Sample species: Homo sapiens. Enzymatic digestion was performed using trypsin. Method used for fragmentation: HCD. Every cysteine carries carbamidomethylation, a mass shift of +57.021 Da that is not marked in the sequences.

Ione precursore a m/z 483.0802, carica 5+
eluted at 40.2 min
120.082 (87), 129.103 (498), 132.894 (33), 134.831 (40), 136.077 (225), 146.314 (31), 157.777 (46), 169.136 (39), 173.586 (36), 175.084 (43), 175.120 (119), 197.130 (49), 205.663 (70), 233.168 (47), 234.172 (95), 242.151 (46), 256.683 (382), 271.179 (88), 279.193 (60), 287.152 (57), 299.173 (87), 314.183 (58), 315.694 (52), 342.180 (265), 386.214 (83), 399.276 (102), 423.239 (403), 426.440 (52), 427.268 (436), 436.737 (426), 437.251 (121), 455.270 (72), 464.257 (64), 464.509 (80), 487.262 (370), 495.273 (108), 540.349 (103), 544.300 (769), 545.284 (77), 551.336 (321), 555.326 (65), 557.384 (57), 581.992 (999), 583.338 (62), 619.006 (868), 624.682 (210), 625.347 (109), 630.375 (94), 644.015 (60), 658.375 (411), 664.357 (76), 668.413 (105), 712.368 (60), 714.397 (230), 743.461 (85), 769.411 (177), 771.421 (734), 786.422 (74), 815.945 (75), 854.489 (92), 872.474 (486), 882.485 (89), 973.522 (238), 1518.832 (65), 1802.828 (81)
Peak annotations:
* 120.082 = imm F
* 136.077 = imm Y
* 175.120 = y1
* 242.151 = LQ internal
* 299.173 = GLQ internal
* 314.183 = KGAG internal
* 386.214 = y6++
* 399.276 = a5
* 423.239 = y3
* 427.268 = b5
* 436.737 = y7++
* 487.262 = y8++
* 495.273 = y13+++
* 540.349 = b6
* 544.300 = y14+++
* 551.336 = y4
* 581.992 = y15+++
* 624.682 = y16+++
* 664.357 = y12++
* 668.413 = b7
* 714.397 = y5
* 771.421 = y6
* 815.945 = y14++
* 872.474 = y7
* 973.522 = y8
Leading candidate: IKGAGLQLFRPSGITTGYKTFR - almost certain, 99%
Molecular formula: C111H179N31O29; Theoretical neutral mass: 2410.3485 Da; Precursor mass error: +6.7 ppm; Explained intensity: 59%; Backbone bonds with an ion: 13 of 21; Source protein: Beta-1,4-galactosyltransferase 7 (B4GALT7, Q9UBV7); Position in protein: 235-256; Precursor neutral mass: 2410.365 Da